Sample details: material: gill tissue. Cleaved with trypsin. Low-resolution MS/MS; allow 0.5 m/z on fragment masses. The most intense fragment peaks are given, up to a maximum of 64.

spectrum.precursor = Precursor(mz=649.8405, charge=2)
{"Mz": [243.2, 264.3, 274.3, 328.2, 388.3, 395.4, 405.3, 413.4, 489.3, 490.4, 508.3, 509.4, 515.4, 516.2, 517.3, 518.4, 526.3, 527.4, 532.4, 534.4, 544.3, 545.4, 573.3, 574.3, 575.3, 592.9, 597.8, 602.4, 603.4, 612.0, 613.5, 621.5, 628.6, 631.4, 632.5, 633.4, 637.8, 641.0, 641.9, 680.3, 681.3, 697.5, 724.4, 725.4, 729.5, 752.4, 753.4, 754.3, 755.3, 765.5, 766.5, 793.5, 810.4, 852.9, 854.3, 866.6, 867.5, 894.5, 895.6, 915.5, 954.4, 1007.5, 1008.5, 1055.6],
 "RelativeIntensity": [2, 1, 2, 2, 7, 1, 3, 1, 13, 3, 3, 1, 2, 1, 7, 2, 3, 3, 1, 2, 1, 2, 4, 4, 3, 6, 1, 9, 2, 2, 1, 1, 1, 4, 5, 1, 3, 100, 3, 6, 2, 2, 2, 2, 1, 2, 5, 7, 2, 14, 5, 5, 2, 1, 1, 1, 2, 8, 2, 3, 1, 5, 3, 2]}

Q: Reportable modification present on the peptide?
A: Modifications to report: none.

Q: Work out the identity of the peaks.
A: 489.3 -> y4 | 602.4 -> y5 | 765.5 -> y6 | 405.3 -> b3 | 534.4 -> b4 | 517.3 -> b4-NH3 | 680.3 -> b5-NH3 | 793.5 -> b6-NH3 | 641.0 -> precursor-H2O^2 | 490.4 -> y4+i | 518.4 -> b4-NH3+i | 603.4 -> y5+i | 681.3 -> b5-NH3+i | 766.5 -> y6+i

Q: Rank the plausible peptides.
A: QYLEYITNVR
Certainty: 99%

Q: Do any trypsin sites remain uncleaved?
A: Missed sites: 0.

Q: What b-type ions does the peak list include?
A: b3 and b4.